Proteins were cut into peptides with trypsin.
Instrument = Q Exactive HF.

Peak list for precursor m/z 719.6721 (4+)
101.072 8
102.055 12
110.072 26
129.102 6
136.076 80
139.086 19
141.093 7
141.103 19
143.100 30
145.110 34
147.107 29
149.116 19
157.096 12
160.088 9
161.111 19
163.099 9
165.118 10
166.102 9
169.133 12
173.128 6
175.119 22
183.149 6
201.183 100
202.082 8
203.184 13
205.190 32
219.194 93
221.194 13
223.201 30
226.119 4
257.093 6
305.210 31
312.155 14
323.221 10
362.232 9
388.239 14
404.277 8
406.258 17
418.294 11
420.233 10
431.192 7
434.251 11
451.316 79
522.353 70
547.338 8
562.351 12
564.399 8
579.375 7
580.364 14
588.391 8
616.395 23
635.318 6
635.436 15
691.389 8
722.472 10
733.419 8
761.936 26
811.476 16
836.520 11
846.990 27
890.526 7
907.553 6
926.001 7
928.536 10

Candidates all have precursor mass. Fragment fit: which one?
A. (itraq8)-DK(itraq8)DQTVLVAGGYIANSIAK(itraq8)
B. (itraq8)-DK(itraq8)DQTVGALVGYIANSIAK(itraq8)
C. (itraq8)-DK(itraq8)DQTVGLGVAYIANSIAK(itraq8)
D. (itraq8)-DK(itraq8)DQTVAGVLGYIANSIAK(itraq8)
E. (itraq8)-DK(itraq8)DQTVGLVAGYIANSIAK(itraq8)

Which one? C, (itraq8)-DK(itraq8)DQTVGLGVAYIANSIAK(itraq8). Matched b and y ions by option: 9 for A, 9 for B, 12 for C, 10 for D and 10 for E.

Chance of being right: 99%
Interpreted peaks:
Imm-Q: 101.07
Imm-Y: 136.08
intact tag: 305.21
b1: 420.23
y1: 451.32
y2: 522.35
y3: 635.44
y4: 722.47
b8^2: 733.42
b9^2: 761.94
b10^2: 811.48
y5: 836.52
b11^2: 846.99
y6-NH3: 890.53
y6: 907.55
b12^2: 928.54